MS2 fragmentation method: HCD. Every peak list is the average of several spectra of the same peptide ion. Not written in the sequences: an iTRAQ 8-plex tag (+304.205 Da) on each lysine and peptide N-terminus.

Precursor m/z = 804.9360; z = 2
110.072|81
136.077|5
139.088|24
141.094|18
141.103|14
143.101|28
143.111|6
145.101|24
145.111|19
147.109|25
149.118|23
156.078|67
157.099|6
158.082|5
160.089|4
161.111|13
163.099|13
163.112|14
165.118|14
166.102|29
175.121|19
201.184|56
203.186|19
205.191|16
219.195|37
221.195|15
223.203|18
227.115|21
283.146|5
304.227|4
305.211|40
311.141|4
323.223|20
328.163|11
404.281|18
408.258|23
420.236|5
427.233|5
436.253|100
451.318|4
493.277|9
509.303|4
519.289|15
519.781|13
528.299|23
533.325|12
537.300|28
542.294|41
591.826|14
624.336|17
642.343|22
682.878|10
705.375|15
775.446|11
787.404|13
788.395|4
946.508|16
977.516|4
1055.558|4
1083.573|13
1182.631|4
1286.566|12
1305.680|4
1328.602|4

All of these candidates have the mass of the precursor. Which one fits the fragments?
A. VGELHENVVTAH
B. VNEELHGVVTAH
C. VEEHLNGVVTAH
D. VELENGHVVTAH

Choice D, VELENGHVVTAH. Totals of matched b and y ions: 9 for A, 9 for B, 10 for C and 12 for D.

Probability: 0.99
What each peak is: imm. H 110.07, y1 156.08, b7²⁺ 542.29, intact tag 305.21, y2 227.12, b1 404.28, b6 946.51, b8²⁺ 591.83, b7 1083.57, b2 533.33, y3 328.16, b4 775.45, b10-H2O²⁺ 682.88, y4 427.23, b8 1182.63